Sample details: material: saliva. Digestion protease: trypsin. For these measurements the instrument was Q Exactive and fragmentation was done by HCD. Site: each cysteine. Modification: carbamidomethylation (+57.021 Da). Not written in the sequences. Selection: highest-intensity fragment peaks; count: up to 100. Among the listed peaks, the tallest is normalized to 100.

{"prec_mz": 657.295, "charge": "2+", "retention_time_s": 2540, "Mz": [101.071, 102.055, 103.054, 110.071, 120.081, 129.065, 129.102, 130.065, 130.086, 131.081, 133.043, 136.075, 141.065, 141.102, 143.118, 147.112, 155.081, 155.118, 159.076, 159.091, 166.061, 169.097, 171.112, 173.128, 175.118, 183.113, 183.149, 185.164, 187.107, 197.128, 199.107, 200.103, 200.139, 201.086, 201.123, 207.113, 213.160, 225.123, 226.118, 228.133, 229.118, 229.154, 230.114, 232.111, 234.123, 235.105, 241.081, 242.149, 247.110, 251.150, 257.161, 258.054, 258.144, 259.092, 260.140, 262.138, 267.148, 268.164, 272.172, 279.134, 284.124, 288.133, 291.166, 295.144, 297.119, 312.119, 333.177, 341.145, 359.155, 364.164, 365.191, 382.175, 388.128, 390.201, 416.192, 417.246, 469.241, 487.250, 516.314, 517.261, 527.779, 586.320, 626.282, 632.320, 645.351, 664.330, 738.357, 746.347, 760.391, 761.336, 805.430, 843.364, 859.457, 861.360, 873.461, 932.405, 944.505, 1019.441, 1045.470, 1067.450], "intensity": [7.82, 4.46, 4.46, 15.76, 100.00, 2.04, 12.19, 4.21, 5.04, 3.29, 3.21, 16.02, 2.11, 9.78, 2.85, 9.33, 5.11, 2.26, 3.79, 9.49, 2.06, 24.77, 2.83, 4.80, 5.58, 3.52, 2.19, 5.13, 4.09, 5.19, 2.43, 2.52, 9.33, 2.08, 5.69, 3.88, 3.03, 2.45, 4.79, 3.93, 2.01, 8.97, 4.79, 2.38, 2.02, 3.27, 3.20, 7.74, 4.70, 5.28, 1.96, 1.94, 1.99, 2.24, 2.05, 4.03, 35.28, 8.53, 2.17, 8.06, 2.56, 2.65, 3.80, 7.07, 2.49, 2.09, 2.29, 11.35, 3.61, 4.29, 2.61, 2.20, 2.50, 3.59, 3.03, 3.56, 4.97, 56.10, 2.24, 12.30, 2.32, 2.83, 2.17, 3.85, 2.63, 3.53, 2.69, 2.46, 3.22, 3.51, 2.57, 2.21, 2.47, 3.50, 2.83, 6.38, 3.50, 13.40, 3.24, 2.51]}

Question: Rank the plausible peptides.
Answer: FFSAS[+27.9949]CVPGADK
ID confidence: 90%
Competing matches: -

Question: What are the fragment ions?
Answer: {"internal-GA-CO": 101.071, "immonium F": 120.081, "internal-GA": 129.065, "y1-H2O": 129.102, "y1-NH3": 130.086, "internal-SA-CO": 131.081, "immonium C(cam)": 133.043, "internal-SA-H2O": 141.065, "y1": 147.112, "internal-PG": 155.081, "internal-SA": 159.076, "internal-VP": 197.128, "internal-FS-CO": 207.113, "internal-PGA": 226.118, "internal-FS": 235.105, "y2": 262.138, "a2": 267.148, "b2": 295.144, "y3": 333.177, "internal-PGAD": 341.145, "b3-H2O": 364.164, "b3": 382.175, "y4": 390.201, "y5-H2O": 469.241, "y5": 487.250, "y6": 586.320, "y7": 746.347, "y8-H2O": 843.364, "y8": 861.360, "y9": 932.405, "y10": 1019.441}